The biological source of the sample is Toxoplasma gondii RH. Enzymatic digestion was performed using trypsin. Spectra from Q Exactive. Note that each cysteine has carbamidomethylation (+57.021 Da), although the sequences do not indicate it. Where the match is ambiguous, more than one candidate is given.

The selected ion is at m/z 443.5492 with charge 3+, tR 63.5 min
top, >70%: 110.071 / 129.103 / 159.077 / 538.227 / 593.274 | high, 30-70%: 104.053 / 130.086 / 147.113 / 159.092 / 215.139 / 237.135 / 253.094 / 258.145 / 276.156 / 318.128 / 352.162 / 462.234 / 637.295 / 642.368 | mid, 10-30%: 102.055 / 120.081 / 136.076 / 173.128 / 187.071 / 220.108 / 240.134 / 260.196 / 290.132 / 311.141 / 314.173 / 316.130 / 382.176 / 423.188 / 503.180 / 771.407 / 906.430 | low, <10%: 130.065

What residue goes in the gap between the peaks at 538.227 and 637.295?
Observed difference: 99.068. Matching residue: valine (V). Residue mass: 99.068.

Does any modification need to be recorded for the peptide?
No, none.

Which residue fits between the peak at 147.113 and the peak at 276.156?
For a gap of 129.043, the match is glutamate (E), with residue mass 129.043.

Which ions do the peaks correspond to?
y1 (147.113); y2 (276.156); y3 (462.234); y4 (593.274); y7 (906.430); b2 (187.071); b5 (538.227); b6 (637.295); y1-H2O (129.103); y1-NH3 (130.086); a2 (159.077); a3 (258.145); int. VH (237.135); int. HD (253.094); int. MW-CO (290.132); int. DVV (314.173); int. WE (316.130); int. MW (318.128); int. VHD (352.162); E immonium (102.055); M immonium (104.053); H immonium (110.071); W immonium (159.092)

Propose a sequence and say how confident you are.
DAVHDVVMWEK
Confidence in the match: secure, 99%

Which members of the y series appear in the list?
y1, y2, y3, y4 and y7.

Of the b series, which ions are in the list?
b2, b5 and b6.

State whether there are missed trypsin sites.
There are none.